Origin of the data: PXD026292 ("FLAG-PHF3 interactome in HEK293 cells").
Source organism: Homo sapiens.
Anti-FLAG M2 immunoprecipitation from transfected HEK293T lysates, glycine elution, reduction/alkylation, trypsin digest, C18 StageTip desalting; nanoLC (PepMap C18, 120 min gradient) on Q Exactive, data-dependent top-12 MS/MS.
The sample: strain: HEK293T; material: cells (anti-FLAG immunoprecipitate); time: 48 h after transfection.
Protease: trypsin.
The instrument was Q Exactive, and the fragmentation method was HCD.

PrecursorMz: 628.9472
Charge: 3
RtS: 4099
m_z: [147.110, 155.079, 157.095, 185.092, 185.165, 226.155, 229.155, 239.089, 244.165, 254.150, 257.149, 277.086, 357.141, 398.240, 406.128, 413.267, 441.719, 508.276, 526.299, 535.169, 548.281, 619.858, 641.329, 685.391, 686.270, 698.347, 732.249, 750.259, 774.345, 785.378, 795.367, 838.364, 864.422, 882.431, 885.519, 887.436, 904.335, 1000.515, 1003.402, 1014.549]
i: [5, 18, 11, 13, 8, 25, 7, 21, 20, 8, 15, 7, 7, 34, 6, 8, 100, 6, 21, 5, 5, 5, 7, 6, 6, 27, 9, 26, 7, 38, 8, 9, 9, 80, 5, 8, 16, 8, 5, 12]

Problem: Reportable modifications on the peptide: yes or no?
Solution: Yes, oxidation on M1 and deamidation on N14.

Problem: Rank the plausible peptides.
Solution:
1. M[+15.9949]EEESGAPGVPSGN[+0.9840]GAPGPK (prob. 99%)

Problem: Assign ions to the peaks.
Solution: 147.110 (y1) | 244.165 (y2) | 398.240 (y4) | 526.299 (y6) | 641.329 (y7) | 698.347 (y8) | 785.378 (y9) | 882.431 (y10) | 441.719 (y10^2) | 277.086 (b2) | 406.128 (b3) | 535.169 (b4) | 750.259 (b7) | 904.335 (b9) | 1003.402 (b10) | 226.155 (y2-H2O) | 864.422 (y10-H2O) | 732.249 (b7-H2O) | 185.092 (int(PS)) | 254.150 (int(PGV)) | 357.141 (int(PSGN[+0.9840]))

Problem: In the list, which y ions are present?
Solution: y1, y2, y4, y6, y7, y8, y9 and y10.